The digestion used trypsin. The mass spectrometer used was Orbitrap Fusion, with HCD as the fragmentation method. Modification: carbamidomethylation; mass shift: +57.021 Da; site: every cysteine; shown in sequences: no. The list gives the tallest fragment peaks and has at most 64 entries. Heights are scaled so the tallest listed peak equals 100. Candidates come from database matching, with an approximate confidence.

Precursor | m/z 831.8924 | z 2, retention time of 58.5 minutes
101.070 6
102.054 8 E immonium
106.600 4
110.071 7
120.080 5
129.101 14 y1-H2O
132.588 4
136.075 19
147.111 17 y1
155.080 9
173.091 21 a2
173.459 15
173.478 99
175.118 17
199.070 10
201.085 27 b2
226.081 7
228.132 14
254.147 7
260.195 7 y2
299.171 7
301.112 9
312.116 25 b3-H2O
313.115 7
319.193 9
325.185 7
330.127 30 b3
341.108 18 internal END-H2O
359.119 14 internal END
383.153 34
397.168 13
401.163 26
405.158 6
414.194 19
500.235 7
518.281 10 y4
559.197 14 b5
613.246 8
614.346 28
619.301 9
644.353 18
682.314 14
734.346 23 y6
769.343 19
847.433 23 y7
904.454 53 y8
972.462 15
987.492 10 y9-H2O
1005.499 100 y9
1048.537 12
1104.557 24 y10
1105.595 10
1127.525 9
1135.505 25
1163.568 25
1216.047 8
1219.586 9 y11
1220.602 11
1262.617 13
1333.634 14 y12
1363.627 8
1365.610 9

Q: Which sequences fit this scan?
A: AEENDVTGLTDEELK
P(correct): 0.99